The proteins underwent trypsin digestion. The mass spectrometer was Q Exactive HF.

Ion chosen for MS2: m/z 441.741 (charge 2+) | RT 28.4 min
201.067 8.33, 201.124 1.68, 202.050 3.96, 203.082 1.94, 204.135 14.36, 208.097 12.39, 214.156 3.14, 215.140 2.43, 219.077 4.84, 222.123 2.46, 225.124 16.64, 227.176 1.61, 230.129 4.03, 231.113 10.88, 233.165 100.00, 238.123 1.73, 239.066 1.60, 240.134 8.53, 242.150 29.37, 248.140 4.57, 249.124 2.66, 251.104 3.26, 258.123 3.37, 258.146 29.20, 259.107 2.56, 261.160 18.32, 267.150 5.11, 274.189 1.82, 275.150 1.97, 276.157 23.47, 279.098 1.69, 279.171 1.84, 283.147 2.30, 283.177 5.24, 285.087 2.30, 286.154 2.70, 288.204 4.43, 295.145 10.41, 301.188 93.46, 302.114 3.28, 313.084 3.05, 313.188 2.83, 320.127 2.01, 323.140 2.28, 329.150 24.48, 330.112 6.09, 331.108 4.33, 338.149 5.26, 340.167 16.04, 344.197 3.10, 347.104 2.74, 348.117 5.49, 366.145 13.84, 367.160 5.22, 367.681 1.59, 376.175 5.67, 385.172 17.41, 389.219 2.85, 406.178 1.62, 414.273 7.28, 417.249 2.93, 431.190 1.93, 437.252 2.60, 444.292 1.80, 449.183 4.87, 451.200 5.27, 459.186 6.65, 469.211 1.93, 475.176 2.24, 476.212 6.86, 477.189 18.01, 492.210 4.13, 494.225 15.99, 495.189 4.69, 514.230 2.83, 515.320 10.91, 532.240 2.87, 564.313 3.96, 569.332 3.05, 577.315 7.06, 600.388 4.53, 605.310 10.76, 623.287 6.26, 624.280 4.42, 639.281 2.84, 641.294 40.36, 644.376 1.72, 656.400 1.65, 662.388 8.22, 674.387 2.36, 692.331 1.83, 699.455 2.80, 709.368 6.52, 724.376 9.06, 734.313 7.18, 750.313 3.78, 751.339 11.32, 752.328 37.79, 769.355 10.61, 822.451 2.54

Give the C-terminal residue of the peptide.
Lysine, written K.

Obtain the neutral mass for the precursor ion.
Computed: 881.467 Da. Method: (m/z − 1.00728) × 2.

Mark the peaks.
204.135 [y2], 301.188 [y3], 414.273 [y4], 515.320 [y5], 662.388 [y6], 469.211 [b4], 283.177 [y3-H2O], 644.376 [y6-H2O], 203.082 [b2-H2O], 451.200 [b4-H2O], 340.167 [a3]

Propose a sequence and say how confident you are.
GYFTLPGK (near certain)

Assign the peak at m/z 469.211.
The ion observed at m/z 469.211 is b4. It represents the first 4 residues (GYFT), charge 1+.